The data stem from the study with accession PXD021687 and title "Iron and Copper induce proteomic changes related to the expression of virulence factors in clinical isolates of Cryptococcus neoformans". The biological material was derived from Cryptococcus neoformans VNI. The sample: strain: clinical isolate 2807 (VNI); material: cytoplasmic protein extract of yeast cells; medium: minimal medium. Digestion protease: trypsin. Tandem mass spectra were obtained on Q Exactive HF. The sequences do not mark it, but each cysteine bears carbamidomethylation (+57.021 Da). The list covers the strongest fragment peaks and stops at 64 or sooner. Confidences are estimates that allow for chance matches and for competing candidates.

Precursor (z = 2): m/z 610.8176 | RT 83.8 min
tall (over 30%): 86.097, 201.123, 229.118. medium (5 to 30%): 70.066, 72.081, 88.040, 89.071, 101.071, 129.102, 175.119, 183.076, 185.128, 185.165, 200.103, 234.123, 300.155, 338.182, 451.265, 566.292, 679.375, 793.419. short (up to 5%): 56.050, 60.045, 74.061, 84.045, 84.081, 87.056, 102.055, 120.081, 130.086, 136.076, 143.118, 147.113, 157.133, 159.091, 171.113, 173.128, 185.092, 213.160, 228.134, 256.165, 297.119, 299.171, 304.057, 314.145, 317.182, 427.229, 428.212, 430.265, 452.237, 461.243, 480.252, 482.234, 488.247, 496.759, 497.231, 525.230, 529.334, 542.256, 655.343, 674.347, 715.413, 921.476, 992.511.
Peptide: DIAQNLDIYR (prob. 0.99)
Molecular formula: C53H85N15O18
Intensity explained: 76%
Bonds covered: 8 of 9
Protein: Multifunctional fusion protein (CNAG_05602, J9W469)
Precursor neutral mass: 1219.621 Da
Fragment annotation: {"201.12": "a2", "229.12": "b2", "86.10": "immonium L/I", "200.10": "AQ internal", "566.29": "y4", "793.42": "y6", "300.16": "b3", "185.13": "IA internal", "338.18": "y2", "175.12": "y1", "101.07": "immonium Q", "451.27": "y3", "679.38": "y5", "88.04": "a1", "314.15": "AQN internal", "157.13": "IA-CO internal", "496.76": "y8^2+", "84.05": "immonium Q-NH3", "428.21": "b4", "136.08": "immonium Y", "452.24": "y7-H2O^2+", "542.26": "b5", "87.06": "immonium N", "992.51": "y8", "228.13": "NL internal", "525.23": "b5-NH3", "427.23": "IAQN internal", "488.25": "y8-NH3^2+", "921.48": "y7", "655.34": "b6", "461.24": "y7^2+"}